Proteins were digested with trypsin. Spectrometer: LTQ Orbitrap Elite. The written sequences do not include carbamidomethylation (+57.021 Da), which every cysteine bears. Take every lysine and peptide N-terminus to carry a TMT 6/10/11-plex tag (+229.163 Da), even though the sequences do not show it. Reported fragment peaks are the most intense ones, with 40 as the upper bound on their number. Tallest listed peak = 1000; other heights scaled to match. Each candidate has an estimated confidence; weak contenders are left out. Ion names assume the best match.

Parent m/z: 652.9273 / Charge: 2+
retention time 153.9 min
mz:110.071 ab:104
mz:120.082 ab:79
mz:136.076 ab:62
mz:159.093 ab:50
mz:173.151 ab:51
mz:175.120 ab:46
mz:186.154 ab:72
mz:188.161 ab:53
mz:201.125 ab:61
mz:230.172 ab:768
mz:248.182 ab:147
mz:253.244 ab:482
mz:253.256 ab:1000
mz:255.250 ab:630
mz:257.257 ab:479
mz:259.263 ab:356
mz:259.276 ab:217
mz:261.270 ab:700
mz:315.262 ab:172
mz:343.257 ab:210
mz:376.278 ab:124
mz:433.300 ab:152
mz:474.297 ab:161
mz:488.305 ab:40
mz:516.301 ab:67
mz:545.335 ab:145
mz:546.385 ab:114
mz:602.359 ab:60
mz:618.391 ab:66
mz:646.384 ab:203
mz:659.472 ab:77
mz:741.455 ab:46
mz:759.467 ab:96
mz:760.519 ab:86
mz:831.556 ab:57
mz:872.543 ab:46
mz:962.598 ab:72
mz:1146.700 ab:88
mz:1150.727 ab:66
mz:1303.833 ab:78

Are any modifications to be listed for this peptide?
Nope.

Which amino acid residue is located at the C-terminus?
That is lysine (K).

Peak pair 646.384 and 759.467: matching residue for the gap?
They sit 113.083 apart, and that matches leucine or isoleucine (L/I) (residue mass 113.084).

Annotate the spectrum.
[(376.28, "y1 +K"), (433.30, "y2 +G"), (546.39, "y3 +L"), (659.47, "y4 +L"), (760.52, "y5 +T"), (831.56, "y6 +A"), (962.60, "y7 +M"), (343.26, "b1 +L"), (474.30, "b2 +M"), (545.34, "b3 +A"), (646.38, "b4 +T"), (759.47, "b5 +L"), (741.46, "b5-H2O"), (315.26, "a1"), (618.39, "a4"), (230.17, "intact tag")]

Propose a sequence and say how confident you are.
LMATLLGK, 99%

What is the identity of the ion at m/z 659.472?
The ion y4 accounts for m/z 659.472: the last 4 residues (LLGK), charge 1+.

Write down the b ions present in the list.
b1, b2, b3, b4 and b5.

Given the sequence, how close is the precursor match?
Calculated m/z: 652.9224; error: +7.4 ppm.